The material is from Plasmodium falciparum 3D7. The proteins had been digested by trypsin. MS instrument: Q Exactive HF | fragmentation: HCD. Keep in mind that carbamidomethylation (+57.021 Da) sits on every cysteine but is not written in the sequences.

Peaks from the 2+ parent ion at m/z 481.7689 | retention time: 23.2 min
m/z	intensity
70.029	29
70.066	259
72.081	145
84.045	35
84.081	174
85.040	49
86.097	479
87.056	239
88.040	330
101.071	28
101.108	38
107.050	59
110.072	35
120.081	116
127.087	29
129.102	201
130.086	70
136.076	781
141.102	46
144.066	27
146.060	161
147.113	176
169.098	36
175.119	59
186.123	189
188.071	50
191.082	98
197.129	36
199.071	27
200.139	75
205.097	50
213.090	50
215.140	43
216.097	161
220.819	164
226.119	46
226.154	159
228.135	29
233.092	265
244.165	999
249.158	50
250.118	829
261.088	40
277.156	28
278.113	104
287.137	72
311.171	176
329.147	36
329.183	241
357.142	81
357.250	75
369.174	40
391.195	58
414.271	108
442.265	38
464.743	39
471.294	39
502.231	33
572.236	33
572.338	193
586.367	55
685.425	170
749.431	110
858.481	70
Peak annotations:
  70.066 Imm-P
  84.081 Imm-K-NH3
  86.097 Imm-L/I
  87.056 a1
  101.108 Imm-K
  129.102 y1-H2O
  130.086 y1-NH3
  136.076 Imm-Y
  147.113 y1
  197.129 int. LT-H2O
  200.139 int. NI-CO
  215.140 int. LT
  216.097 int. TN
  226.154 y2-H2O
  228.135 int. NI
  244.165 y2
  249.158 int. YL-CO
  250.118 a2
  261.088 b2-NH3
  277.156 int. YL
  278.113 b2
  311.171 int. LTN-H2O
  329.183 int. LTN
  357.250 y3
  391.195 b3
  442.265 int. LTNI
  471.294 y4
  572.338 y5
  685.425 y6
Match: NYLTNIPK, probability 99%
PTMs: none
Chemical formula: C44H71N11O13
Precursor mass error: -0.0 ppm
Intensity explained: 68%
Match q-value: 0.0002
Residues whose order the peaks leave open: N1-Y2